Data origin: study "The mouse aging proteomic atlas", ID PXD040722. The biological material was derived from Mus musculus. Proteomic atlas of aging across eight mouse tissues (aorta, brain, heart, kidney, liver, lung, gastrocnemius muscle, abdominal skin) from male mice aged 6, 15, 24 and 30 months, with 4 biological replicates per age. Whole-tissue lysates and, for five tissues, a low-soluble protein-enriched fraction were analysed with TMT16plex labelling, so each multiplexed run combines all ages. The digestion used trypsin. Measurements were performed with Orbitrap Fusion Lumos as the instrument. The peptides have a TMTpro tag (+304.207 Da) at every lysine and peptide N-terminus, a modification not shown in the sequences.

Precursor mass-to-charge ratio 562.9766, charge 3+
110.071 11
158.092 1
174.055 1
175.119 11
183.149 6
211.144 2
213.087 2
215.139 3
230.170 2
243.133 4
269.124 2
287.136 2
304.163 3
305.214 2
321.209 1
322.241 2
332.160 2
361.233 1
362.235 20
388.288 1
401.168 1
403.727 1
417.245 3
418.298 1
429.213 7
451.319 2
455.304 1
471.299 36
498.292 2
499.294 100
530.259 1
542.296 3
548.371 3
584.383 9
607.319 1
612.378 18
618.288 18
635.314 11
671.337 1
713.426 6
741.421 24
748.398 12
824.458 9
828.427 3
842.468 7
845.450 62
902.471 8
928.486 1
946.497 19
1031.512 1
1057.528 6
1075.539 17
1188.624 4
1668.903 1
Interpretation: GHLETPIW(diox)IER, 90%
Molecular formula: C70[13C]7H120N18[15N]2O22; Monoisotopic mass: 1685.9062 Da; Precursor error: +1.1 ppm; Explained intensity: 93%; Bonds covered: 10 of 10; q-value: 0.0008; Protein: Neutral alpha-glucosidase AB (Ganab, Q8BHN3); Location: 881-891; Taxon: Mus musculus; Precursor neutral mass: 1685.908 Da; Order not fixed by the main ion series: none
Interpreted peaks: 175.119: y1, 304.163: y2, 417.245: y3, 635.314: y4, 748.398: y5, 845.450: y6, 946.497: y7, 1075.539: y8, 1188.624: y9, 362.235: b1, 499.294: b2, 612.378: b3, 741.421: b4, 842.468: b5, 158.092: y1-NH3, 287.136: y2-NH3, 618.288: y4-NH3, 828.427: y6-NH3, 928.486: y7-H2O, 1057.528: y8-H2O, 824.458: b5-H2O, 471.299: a2, 584.383: a3, 713.426: a4, 183.149: int. PI-CO, 211.144: int. PI, 215.139: int. LE-CO, 243.133: int. LE, 332.160: int. IW(diox), 429.213: int. PIW(diox), 530.259: int. TPIW(diox), 542.296: int. PIW(diox)I, 671.337: int. PIW(diox)IE, 110.071: H immonium, 305.214: cleaved tag